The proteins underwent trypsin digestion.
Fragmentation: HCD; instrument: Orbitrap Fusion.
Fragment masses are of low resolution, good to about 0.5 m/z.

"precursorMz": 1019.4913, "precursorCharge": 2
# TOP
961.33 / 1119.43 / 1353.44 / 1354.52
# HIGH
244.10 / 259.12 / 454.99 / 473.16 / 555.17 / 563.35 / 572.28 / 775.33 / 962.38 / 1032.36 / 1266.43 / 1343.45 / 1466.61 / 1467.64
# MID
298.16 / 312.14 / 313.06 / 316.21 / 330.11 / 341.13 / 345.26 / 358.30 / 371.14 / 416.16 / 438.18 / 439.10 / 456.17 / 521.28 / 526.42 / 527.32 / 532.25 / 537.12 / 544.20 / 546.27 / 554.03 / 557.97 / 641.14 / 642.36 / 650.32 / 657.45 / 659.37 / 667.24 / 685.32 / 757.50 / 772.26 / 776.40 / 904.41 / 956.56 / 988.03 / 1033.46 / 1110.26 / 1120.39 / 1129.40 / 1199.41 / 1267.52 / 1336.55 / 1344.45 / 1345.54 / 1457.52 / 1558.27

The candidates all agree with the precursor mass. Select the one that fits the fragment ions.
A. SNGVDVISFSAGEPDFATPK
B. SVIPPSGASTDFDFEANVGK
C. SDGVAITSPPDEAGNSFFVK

A
Matching b and y ions: 18 for A, 1 for B and 0 for C.

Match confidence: near certain, 99%
Fragment ions:
244.10 → y2
259.12 → b3
330.11 → a4
341.13 → b4-17
345.26 → y3
358.30 → b4
416.16 → y4
454.99 → b5-18
473.16 → b5
544.20 → a6
546.27 → y5-17
554.03 → b6-18
555.17 → b6-17
563.35 → y5
572.28 → b6
667.24 → b7-18
685.32 → b7
757.50 → y7-18
772.26 → b8
775.33 → y7
776.40 → y7 iso1
904.41 → y8
961.33 → y9
962.38 → y9 iso1
1032.36 → y10
1033.46 → y10 iso1
1119.43 → y11
1120.39 → y11 iso1
1266.43 → y12
1267.52 → y12 iso1
1336.55 → y13-17
1343.45 → b14-17
1344.45 → b14-17 iso1
1353.44 → y13
1354.52 → y13 iso1
1457.52 → b15-18
1466.61 → y14
1467.64 → y14 iso1